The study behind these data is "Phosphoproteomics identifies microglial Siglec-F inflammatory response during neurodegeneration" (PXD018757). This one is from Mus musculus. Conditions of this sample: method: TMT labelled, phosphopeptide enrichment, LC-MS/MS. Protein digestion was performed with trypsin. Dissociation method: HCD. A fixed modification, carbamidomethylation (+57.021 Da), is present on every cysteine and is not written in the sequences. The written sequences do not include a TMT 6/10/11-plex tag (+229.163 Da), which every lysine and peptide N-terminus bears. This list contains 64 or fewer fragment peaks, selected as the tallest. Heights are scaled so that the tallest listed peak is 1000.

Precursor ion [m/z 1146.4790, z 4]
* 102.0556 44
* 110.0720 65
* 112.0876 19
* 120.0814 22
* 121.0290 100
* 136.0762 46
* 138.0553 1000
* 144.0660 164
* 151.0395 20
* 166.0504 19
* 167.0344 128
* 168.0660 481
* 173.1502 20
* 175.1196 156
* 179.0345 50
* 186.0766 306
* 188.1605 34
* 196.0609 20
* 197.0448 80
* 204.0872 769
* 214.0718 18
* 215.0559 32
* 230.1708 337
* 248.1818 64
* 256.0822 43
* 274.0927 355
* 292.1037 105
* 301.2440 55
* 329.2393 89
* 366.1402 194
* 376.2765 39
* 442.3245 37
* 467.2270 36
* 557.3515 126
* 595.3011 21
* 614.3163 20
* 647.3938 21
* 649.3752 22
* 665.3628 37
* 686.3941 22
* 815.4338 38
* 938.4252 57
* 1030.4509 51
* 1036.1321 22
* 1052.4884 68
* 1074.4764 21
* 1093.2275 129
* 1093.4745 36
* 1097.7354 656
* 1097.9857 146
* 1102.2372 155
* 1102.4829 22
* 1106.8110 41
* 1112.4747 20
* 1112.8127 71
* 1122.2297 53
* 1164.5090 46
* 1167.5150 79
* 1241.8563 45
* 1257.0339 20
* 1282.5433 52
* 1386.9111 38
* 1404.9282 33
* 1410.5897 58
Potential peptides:
1) VLDEEGS[+79.9663]EREFEEDS[+79.9663]DEKEEEGDDDEEEVVYER (prob. 90%)
Mods: phosphorylation on S7 and phosphorylation on S15
Molecular formula: C177[13C]8H280N42[15N]2O87P2
Explained intensity: 19%
Bonds covered: 12 of 32
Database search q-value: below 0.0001
Species: Mus musculus
Neutral mass: 4581.887 Da
Residues whose order the peaks leave open: G6-D16, E17-D23, Y31-E32
Annotated peaks: Imm-E (102.0556), Imm-R-NH3 (112.0876), Imm-F (120.0814), Imm-Y (136.0762), y1 (175.1196), whole tag (230.1708), a1 (301.2440), b1 (329.2393), b2 (442.3245), y3 (467.2270), b3 (557.3515), y5 (665.3628), b4 (686.3941), b5 (815.4338), b14-H3PO4 2+ (938.4252), y8 (1052.4884), y17 2+ (1164.5090), y9 (1167.5150), y10 (1282.5433)